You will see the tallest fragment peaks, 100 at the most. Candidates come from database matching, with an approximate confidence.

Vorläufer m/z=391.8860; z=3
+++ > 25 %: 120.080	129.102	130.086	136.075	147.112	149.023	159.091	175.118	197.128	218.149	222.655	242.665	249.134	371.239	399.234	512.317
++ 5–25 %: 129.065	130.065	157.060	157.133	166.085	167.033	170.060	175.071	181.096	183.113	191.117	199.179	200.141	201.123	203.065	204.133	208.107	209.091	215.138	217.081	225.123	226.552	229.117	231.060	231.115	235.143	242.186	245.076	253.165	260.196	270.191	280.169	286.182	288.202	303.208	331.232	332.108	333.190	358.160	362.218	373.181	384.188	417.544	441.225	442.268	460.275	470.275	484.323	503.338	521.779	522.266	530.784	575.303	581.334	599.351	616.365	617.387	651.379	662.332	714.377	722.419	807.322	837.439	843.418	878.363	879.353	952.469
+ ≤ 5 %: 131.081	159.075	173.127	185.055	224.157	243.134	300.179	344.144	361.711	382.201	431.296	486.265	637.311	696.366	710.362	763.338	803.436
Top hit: IRELSDELAK (almost certain, 99%)
Mods: none | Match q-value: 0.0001 | Source protein: DNA 3'-5' helicase (Ferpe_1733, H9UE43) | Position in protein: 194-203 | Neutral mass: 1172.636 Da | Stretches of unproven order: none
Identified fragments:
mz,ion
129.102,y1-H2O
130.086,y1-NH3
147.112,y1
191.117,b3-H2O^2
200.141,y2-H2O
201.123,y2-NH3
218.149,y2
253.165,b2-NH3
270.191,b2
300.179,b5^2
331.232,y3
332.108,internal-SDE
358.160,internal-DEL
371.239,a3
399.234,b3
442.268,y4-H2O
460.275,y4
484.323,a4
486.265,internal-RELS
512.317,b4
521.779,y9-H2O^2
522.266,y9-NH3^2
530.784,y9^2
575.303,y5
581.334,b5-H2O
599.351,b5
662.332,y6
696.366,b6-H2O
714.377,b6
843.418,b7

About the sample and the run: In terms of species, the sample is from Fervidobacterium pennivorans DSM 9078. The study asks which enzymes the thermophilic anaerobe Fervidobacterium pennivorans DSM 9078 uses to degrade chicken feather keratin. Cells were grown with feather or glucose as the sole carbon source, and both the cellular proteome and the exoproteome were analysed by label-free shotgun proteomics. Recorded for this sample: strain: DSM 9078; genome: CP003260. Proteins were digested with trypsin. The instrument in this experiment was Orbitrap Exploris 480.